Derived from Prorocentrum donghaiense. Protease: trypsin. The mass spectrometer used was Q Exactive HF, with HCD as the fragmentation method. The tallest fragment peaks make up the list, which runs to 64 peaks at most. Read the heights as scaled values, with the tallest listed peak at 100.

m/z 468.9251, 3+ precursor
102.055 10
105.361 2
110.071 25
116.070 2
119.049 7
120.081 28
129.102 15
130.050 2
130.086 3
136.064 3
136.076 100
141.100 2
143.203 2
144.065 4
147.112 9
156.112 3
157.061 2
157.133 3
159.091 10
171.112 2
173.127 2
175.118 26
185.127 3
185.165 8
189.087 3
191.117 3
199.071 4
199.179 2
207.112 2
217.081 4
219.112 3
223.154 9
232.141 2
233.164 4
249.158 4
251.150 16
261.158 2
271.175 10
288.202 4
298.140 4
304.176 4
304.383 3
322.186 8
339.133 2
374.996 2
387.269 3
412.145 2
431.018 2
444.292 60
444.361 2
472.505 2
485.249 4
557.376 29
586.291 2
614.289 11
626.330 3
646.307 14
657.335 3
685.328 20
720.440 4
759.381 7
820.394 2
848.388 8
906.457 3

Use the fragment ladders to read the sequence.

Precursor (3+) at m/z 468.9251: neutral mass 1403.753 Da.

Take water plus a proton (19.018) as the start and read the y series from the C-terminus:
y1 175.118: +156.100 = R
y2 288.202: +113.084 = L/I
y3 387.269: +99.067 = V
y4 444.292: +57.023 = G
y5 557.376: +113.084 = L/I
y6 720.440: +163.064 = Y
From the last y ion to the intact peptide (MH+): 684.32 = an unread stretch

With a proton (1.007) as the starting point, the b ladder from the N-terminus reads:
b2 251.150: +250.143 = a gap that could be H + L/I
b3 322.186: +71.036 = A
b4 485.249: +163.063 = Y
b5 614.289: +129.040 = E
b6 685.328: +71.039 = A
b7 848.388: +163.060 = Y

So far the sequence reads (250.143 Da)AYEAYLGVLR, with masses in place of the unread parts. L is written for L/I.

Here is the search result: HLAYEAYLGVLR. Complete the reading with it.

HL weighs 250.143, for the gap of 250.143.
The peptide's calculated mass is 1403.756 Da.

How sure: 0.99
Assignments:
175.118 y1
288.202 y2
387.269 y3
444.292 y4
557.376 y5
720.440 y6
251.150 b2
322.186 b3
485.249 b4
614.289 b5
685.328 b6
848.388 b7
271.175 y2-NH3
304.176 b3-H2O
223.154 a2
657.335 a6
820.394 a7
157.133 LA-CO internal
171.112 LG internal
185.127 LA internal
102.055 imm(E)
110.071 imm(H)
136.076 imm(Y)